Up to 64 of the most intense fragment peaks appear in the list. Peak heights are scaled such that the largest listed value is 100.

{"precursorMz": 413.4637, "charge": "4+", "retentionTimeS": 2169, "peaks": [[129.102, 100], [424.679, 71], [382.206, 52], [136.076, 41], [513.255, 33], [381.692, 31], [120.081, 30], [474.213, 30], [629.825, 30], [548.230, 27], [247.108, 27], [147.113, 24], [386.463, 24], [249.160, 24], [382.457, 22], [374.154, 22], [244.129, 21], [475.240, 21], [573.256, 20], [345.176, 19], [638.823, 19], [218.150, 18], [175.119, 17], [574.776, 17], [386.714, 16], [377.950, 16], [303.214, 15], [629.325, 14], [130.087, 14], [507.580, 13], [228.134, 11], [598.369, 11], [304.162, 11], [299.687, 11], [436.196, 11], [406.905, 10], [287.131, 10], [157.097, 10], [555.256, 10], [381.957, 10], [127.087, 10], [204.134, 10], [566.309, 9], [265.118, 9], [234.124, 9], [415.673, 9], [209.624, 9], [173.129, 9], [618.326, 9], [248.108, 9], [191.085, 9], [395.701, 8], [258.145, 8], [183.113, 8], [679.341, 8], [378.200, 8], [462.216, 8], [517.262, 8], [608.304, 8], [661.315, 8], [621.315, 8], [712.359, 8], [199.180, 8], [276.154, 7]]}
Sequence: LNFKDDKAEKGEEK
Estimated confidence: 99%
Modified residues: none
Intensity explained: 31%
Bonds covered: 9 of 13
From protein: Protein LSM14 homolog B (LSM14B, Q9BX40)
Residues: 275-288
Species: Homo sapiens
Precursor neutral mass: 1649.826 Da
Residues the ladder does not order: D6-K7, A8-K10, G11-E12
Ions assigned: {"147.113": "y1 +K", "276.154": "y2 +E", "462.216": "y4 +GE", "395.701": "y7(2+) +AEK", "517.262": "y9(2+) +DK", "345.176": "y9(3+)", "574.776": "y10(2+) +D", "638.823": "y11(2+) +K", "712.359": "y12(2+) +F", "475.240": "y12(3+)", "513.255": "y13(3+) +N", "228.134": "b2 +LN", "618.326": "b5 +FKD", "129.102": "y1-18", "130.087": "y1-17", "258.145": "y2-18", "679.341": "b12-18(2+)", "120.081": "immonium F"}

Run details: Species of origin: Homo sapiens. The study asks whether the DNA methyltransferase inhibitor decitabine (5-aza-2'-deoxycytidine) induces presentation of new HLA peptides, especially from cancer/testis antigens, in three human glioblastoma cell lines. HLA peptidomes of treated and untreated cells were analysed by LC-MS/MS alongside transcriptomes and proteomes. Conditions of this sample: material: glioblastoma cell line cells. Precursor fragmentation: HCD.